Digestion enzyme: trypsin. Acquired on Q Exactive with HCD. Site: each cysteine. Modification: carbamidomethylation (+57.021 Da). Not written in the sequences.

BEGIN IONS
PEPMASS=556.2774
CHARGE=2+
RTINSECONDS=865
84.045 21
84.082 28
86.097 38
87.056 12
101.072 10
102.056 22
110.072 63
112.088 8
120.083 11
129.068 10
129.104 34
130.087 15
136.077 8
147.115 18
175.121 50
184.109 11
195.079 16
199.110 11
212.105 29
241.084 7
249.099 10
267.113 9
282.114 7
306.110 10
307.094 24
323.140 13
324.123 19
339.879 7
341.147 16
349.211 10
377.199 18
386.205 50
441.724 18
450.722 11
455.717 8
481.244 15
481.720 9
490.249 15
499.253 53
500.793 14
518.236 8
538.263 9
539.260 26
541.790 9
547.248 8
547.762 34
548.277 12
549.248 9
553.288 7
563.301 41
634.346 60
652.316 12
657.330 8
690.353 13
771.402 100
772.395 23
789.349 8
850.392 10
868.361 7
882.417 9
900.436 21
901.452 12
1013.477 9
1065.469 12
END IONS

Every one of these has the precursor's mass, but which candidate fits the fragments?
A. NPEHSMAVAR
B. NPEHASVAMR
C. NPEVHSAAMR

B = NPEHASVAMR. Matches among the b and y ions: 9 for A, 12 for B and 9 for C.

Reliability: firm
Fragment matches: {"175.121": "y1", "377.199": "y3", "563.301": "y5", "634.346": "y6", "771.402": "y7", "386.205": "y7(2+)", "900.436": "y8", "450.722": "y8(2+)", "499.253": "y9(2+)", "212.105": "b2", "341.147": "b3", "549.248": "b5", "441.724": "y8-18(2+)", "490.249": "y9-18(2+)", "195.079": "b2-17", "323.140": "b3-18", "324.123": "b3-17", "789.349": "b8-17", "87.056": "a1", "184.109": "a2", "547.762": "precursor-17(2+)", "249.099": "internal EH-18", "267.113": "internal EH", "84.045": "imm E-18", "102.056": "imm E", "110.072": "imm H", "112.088": "imm R-17"}